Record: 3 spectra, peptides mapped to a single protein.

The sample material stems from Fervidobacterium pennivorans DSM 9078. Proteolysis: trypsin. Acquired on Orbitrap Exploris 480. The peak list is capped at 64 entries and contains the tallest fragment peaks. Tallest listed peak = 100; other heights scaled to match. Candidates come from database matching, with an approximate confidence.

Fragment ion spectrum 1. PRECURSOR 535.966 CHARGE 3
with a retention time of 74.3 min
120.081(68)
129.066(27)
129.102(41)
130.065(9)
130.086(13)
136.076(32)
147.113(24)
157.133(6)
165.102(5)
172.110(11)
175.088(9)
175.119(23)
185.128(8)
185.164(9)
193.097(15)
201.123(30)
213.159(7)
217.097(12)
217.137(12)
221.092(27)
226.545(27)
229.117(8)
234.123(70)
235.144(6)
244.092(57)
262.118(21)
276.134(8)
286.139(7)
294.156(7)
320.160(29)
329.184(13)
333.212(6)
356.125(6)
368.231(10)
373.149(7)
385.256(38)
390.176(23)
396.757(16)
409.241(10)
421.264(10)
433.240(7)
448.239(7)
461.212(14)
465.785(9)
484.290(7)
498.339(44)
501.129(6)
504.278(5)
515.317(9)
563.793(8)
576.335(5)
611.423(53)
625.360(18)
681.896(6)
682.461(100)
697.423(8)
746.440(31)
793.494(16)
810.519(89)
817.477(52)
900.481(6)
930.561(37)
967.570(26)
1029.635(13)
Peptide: AGDIGYVIAGLKDVSK
Reliability: very strong
Annotated peaks: 147.113 = y1+, 333.212 = y3+, 448.239 = y4+, 576.335 = y5+, 746.440 = y7+, 817.477 = y8+, 409.241 = y8++, 930.561 = y9+, 465.785 = y9++, 1029.635 = y10+, 515.317 = y10++, 625.360 = y12++, 681.896 = y13++, 129.066 = b2+, 244.092 = b3+, 129.102 = y1-H2O+, 130.086 = y1-NH3+, 286.139 = internal-GDI, 320.160 = internal-GYV, 136.076 = imm Y
Further peaks fit a co-eluting peptide: NFQAILPLR/2 at m/z 536.32, with 175.119 = y1+, 262.118 = b2+, 385.256 = y3+, 390.176 = b3+, 461.212 = b4+, 498.339 = y4+, 611.423 = y5+, 682.461 = y6+, 810.519 = y7+

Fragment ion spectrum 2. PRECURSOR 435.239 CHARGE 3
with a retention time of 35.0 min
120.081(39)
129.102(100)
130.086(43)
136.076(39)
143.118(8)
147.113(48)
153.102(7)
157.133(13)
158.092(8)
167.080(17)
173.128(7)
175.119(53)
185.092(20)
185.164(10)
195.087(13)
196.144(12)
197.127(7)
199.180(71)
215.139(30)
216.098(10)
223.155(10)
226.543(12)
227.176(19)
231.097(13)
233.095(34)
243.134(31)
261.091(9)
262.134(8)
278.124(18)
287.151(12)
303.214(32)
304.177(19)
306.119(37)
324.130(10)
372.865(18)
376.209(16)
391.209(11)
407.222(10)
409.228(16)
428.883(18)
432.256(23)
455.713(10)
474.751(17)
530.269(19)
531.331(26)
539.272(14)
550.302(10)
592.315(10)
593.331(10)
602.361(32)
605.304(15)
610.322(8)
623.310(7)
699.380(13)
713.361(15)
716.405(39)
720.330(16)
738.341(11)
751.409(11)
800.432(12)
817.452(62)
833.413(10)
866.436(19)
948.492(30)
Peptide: ILEMTNAVEKR
Reliability: very strong
Annotated peaks: 175.119 = y1+, 303.214 = y2+, 432.256 = y3+, 602.361 = y5+, 716.405 = y6+, 817.452 = y7+, 409.228 = y7++, 948.492 = y8+, 474.751 = y8++, 539.272 = y9++, 227.176 = b2+, 158.092 = y1-NH3+, 699.380 = y6-NH3+, 800.432 = y7-NH3+, 530.269 = y9-H2O++, 199.180 = a2+

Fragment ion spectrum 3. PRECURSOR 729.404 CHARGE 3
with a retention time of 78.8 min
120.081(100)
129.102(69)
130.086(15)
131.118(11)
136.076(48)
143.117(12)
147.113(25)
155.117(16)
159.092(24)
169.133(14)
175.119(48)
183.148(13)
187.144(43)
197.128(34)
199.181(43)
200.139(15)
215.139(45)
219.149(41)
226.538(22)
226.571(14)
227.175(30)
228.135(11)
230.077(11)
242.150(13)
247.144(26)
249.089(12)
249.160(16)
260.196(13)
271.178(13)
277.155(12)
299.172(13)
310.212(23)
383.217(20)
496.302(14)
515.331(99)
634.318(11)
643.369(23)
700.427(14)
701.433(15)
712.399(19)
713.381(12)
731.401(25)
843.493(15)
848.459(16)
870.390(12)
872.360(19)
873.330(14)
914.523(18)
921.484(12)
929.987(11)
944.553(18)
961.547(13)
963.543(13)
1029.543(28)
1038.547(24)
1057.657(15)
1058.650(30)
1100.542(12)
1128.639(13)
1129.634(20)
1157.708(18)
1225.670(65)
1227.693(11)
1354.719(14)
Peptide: ITIYVNKEPVDALSFIAHR
Reliability: very strong
Annotated peaks: 175.119 = y1+, 383.217 = y3+, 496.302 = y4+, 643.369 = y5+, 843.493 = y7+, 914.523 = y8+, 1029.543 = y9+, 1128.639 = y10+, 1225.670 = y11+, 1354.719 = y12+, 848.459 = y15++, 929.987 = y16++, 215.139 = b2+, 961.547 = b8+, 712.399 = y6-H2O+, 713.381 = y6-NH3+, 921.484 = y16-NH3++, 197.128 = b2-H2O+, 310.212 = b3-H2O+, 187.144 = a2+, 249.160 = internal-IY-CO, 277.155 = internal-IY, 120.081 = imm F, 136.076 = imm Y

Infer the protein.
Elongation factor 4 (lepA, H9UDJ6).

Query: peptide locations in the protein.
ILEMTNAVEKR (27-37), AGDIGYVIAGLKDVSK (255-270), ITIYVNKEPVDALSFIAHR (488-506).

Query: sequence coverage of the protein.
Residues covered: 46; residues in the protein: 604; coverage: 8%.